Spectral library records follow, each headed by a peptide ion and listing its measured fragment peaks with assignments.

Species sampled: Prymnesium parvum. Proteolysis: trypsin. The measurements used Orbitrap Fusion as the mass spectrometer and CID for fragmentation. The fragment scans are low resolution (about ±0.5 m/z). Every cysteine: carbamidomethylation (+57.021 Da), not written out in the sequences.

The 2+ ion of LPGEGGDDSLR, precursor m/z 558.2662
175.1 6 y1
230.2 4
231.2 3
242.1 6
257.2 5
259.2 5
271.1 5 y2-NH3
276.1 13
277.2 6
284.2 7
373.3 3
375.2 11 y3
384.1 3
385.2 3
397.1 8 b4
401.4 12
419.2 5
428.3 14
443.1 8
455.3 4
484.3 4
490.3 12 y4
494.2 5
497.3 9
501.3 4
501.7 100 y10++
502.5 4
516.3 5
523.0 10
531.4 4
538.5 7
539.5 5
539.8 7
540.3 27
540.8 4
541.2 8
543.2 4
546.1 8
548.8 68 precursor-H2O++
549.3 54
549.9 7
551.9 7
608.2 4 b7-H2O
613.3 13
619.3 4
626.3 11 b7
694.9 17
716.2 4
719.3 20 y7
738.4 4
741.3 6 b8
742.3 5
743.4 5
838.4 10
839.4 30
840.4 7
848.4 4 y8
855.4 7
883.5 3
884.4 4
885.6 9
886.6 4
905.4 28 y9
941.4 4 b10
Confidence in the match: high